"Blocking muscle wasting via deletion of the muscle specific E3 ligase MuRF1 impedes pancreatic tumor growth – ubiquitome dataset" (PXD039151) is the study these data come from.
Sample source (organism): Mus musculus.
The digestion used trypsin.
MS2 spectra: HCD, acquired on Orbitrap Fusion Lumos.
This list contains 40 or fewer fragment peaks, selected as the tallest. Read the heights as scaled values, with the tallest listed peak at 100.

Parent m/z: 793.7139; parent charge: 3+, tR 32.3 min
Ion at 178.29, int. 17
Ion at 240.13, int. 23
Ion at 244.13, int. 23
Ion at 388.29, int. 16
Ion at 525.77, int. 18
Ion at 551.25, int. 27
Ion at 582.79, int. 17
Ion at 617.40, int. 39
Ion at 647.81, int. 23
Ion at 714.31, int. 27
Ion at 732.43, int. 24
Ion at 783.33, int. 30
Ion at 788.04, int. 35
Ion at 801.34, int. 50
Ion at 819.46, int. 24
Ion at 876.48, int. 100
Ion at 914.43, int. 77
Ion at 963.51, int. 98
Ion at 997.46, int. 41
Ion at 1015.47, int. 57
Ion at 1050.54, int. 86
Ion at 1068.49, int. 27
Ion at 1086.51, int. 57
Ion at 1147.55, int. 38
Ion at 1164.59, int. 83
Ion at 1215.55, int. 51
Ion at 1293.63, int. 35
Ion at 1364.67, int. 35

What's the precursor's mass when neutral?
2378.120 Da, where the mass equals 3 times (m/z − 1.00728).

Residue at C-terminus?
Lysine (K).

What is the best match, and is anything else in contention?
KDSGYYSLTAENSSGSDTQKIK [99%]

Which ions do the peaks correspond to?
{"y8": 876.48, "y9": 963.51, "y10": 1050.54, "y11": 1164.59, "b8": 914.43, "b10": 1086.51, "b9": 1015.47, "b11": 1215.55, "b7": 801.34, "b9-H2O": 997.46, "y5": 617.40, "y11-NH3": 1147.55, "y12": 1293.63, "y13": 1364.67, "precursor-NH3+++": 788.04, "b7-H2O": 783.33, "b5": 551.25, "b6": 714.31, "y6": 732.43, "y7": 819.46, "b2": 244.13, "y10++": 525.77, "y11++": 582.79, "y3": 388.29}

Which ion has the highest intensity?
Ion y8 is the peak at m/z 876.48: the last 8 residues (GSDTQKIK), charge 1+.

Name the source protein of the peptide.
Titin (Ttn, A2ASS6), residues 20753 to 20774.

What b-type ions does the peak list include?
b2, b5, b6, b7, b8, b9, b10 and b11.